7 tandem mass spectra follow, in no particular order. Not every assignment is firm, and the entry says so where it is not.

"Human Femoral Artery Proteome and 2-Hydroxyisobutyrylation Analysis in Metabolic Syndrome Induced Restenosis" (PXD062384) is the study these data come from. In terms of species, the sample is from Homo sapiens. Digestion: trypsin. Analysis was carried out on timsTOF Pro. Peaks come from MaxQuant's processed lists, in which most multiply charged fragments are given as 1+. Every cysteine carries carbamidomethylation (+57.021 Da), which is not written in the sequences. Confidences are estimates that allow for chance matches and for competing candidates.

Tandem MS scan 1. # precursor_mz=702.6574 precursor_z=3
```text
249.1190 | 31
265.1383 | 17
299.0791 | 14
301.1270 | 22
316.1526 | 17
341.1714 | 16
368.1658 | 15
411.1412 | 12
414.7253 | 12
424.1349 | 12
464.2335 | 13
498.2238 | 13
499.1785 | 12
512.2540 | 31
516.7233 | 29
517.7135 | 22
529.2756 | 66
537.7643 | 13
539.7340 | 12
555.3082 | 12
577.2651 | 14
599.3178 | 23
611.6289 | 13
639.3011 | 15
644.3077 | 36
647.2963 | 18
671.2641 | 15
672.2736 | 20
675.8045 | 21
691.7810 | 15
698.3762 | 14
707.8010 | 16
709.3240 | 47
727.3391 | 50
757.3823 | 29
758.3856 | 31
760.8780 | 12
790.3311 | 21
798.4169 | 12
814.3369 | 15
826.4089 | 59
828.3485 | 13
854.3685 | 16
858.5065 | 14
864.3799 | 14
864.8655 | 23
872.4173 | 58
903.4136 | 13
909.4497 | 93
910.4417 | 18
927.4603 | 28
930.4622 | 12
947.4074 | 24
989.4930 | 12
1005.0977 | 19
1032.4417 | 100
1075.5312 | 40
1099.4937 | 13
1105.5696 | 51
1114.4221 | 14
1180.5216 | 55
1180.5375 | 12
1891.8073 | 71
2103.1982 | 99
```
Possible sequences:
* HYPLN[Deamidated]TVTFCDLDPQER | fairly high
Modified residues: deamidation on N5 | Explained intensity: 44% | Order not shown by the fragments: H1-Y2, P3-T6, P14-R17
Identified fragments:
  265.1383 y4^2
  301.1270 b2
  316.1526 int N[Deamidated]TV
  464.2335 b8^2
  512.2540 y4-17
  516.7233 y8^2
  529.2756 y4
  537.7643 b9^2
  644.3077 y5
  709.3240 b6-18
  727.3391 b6
  757.3823 y6
  798.4169 a7
  826.4089 b7
  872.4173 y7
  903.4136 y15^2
  909.4497 b8-18
  910.4417 b8-17
  927.4603 b8
  1032.4417 y8

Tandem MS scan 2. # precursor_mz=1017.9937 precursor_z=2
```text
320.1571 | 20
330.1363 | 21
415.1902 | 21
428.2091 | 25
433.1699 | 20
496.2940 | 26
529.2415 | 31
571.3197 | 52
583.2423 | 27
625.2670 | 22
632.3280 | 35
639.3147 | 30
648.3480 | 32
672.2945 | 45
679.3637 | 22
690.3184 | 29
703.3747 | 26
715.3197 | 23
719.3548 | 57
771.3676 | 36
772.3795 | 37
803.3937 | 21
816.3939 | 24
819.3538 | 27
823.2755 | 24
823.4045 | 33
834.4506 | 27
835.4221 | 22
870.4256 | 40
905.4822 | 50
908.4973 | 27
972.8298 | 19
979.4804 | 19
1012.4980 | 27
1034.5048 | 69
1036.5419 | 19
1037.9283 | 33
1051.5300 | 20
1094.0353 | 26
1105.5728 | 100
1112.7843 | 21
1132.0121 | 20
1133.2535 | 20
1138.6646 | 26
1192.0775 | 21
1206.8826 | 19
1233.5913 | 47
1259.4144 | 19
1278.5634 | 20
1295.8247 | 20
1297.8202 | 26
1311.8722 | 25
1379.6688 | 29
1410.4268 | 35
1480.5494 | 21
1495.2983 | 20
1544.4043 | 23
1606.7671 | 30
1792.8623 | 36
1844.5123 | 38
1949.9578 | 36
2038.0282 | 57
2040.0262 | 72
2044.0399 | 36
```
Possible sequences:
* ELGGAIDFGAAYVLEQASSH | low
Identified fragments:
  330.1363 y3
  428.2091 b5
  529.2415 y5
  771.3676 y7
  803.3937 b8
  870.4256 y8
  1379.6688 y13
  1792.8623 b18

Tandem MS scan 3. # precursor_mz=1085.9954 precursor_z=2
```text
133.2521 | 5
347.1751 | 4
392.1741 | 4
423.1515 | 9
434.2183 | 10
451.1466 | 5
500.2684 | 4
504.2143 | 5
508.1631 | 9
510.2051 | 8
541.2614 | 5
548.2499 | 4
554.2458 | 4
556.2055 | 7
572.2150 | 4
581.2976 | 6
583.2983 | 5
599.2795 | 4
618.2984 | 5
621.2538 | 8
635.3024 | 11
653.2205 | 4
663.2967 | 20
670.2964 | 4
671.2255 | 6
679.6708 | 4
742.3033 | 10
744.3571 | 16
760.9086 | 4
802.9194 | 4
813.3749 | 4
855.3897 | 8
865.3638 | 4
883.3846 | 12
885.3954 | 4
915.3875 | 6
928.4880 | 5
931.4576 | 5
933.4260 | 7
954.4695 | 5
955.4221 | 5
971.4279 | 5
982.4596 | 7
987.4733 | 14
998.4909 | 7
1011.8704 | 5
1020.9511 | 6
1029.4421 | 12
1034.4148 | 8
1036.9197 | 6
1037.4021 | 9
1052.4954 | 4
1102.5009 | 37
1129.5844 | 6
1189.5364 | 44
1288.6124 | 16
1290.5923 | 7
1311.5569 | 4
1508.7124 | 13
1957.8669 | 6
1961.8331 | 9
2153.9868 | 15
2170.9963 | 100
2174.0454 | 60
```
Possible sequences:
* IVDN[Deamidated]GYGYVSN[Deamidated]GSVYFDTAK | fairly high
Modified residues: deamidation on N4 and deamidation on N11 | Explained intensity: 37% | Order not shown by the fragments: V2-Y6, G7-Y8, G12-V14, D17-K20
Identified fragments:
  434.2183 y4
  451.1466 int DN[Deamidated]GY
  581.2976 y5
  635.3024 a6
  663.2967 b6
  744.3571 y6
  855.3897 a8
  865.3638 b8-18
  883.3846 b8
  982.4596 b9
  987.4733 y9
  1020.9511 y19-17^2
  1029.4421 y19^2
  1102.5009 y10
  1189.5364 y11
  1288.6124 y12
  1311.5569 b13-17
  1508.7124 y14

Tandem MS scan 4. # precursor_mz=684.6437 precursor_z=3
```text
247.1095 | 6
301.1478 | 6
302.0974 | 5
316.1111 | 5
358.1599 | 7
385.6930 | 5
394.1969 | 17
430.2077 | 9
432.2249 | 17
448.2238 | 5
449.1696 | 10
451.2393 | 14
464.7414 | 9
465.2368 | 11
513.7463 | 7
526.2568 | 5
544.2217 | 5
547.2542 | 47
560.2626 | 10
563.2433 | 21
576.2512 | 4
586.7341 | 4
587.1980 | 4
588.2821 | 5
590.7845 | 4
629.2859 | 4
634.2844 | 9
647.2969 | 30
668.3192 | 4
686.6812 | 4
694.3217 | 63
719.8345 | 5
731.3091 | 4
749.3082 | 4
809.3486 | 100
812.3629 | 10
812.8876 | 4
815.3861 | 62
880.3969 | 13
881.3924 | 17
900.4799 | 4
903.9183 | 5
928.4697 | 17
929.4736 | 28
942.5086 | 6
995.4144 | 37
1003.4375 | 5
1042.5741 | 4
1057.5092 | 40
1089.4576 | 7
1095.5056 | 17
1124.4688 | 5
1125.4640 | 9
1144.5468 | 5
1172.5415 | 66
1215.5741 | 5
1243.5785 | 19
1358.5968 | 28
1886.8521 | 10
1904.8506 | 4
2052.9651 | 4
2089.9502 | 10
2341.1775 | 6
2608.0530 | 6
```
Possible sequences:
* FGAFHSPALEDADFDGKPM | high
Modified residues: none | Explained intensity: 67% | Order not shown by the fragments: G2-H5, P7-A8, G16-K17, P18-M19
Identified fragments:
  247.1095 y2
  302.0974 int DAD
  358.1599 int LED
  432.2249 y4
  449.1696 int DADF
  464.7414 b9^2
  547.2542 y5
  560.2626 b5
  629.2859 b6-18
  647.2969 b6
  694.3217 y6
  809.3486 y7
  815.3861 b8
  880.3969 y8
  900.4799 a9
  928.4697 b9
  995.4144 y9
  1057.5092 b10
  1124.4688 y10
  1144.5468 a11
  1172.5415 b11
  1215.5741 a12
  1243.5785 b12
  1358.5968 b13
  1886.8521 y18-18
  1904.8506 y18

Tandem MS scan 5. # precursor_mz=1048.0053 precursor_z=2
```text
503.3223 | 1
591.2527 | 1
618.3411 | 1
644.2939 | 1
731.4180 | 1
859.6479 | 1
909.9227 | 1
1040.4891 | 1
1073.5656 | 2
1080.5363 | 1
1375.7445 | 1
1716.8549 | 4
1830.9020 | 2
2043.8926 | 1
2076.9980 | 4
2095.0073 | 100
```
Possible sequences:
* TYNPDESSKPNMIDAATLK | fairly high
Modified residues: none | Explained intensity: 90% | Order not shown by the fragments: T1-Y2, P4-E6, S7-K9, P10-M12, A15-K19
Identified fragments:
  503.3223 y5
  618.3411 y6
  731.4180 y7
  1073.5656 y10
  1375.7445 y13
  1716.8549 y16
  1830.9020 y17
  2095.0073 precursor

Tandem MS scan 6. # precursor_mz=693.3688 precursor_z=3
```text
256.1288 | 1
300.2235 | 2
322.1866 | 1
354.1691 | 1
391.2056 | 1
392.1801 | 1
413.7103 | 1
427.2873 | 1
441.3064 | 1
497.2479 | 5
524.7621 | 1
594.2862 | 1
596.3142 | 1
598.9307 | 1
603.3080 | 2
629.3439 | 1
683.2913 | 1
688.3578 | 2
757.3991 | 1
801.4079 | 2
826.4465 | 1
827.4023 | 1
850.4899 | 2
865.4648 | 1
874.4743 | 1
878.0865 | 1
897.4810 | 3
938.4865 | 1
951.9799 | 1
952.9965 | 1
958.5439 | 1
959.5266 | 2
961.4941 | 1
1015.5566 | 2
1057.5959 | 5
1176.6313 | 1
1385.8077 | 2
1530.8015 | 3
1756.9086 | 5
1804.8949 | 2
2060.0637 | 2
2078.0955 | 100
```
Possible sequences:
* RQPDFISFGLVGGRPEFR | fairly high
Modified residues: none | Explained intensity: 74% | Order not shown by the fragments: P3-D4, F5-I6, S7-G9, L10-R14, P15-E16, F17-R18
Identified fragments:
  322.1866 y2
  413.7103 b7-18^2
  497.2479 b4
  524.7621 b9^2
  757.3991 b6
  801.4079 y7-17
  827.4023 b7-17
  897.4810 y16^2
  952.9965 y17-17^2
  961.4941 y17^2
  1530.8015 b14
  1756.9086 b16
  2078.0955 precursor

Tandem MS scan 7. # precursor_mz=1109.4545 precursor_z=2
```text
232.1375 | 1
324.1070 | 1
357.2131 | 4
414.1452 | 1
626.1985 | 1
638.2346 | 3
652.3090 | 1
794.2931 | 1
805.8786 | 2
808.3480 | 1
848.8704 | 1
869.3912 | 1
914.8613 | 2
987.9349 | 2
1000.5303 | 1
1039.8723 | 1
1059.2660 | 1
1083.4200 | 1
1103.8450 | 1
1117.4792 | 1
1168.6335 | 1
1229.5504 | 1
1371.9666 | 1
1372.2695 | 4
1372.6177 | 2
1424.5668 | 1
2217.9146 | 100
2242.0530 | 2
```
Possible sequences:
* YCKDINECETPGICMN[Deamidated]GR | fairly high
Modified residues: deamidation on N16 | Explained intensity: 77% | Order not shown by the fragments: Y1-C2, K3-N6, E7-C8, E9-P11, G12-I13, C14-N16, G17-R18
Identified fragments:
  232.1375 y2
  324.1070 b2
  638.2346 y5
  808.3480 y7
  1083.4200 b8
  1117.4792 y10-18
  1424.5668 y12
  2217.9146 precursor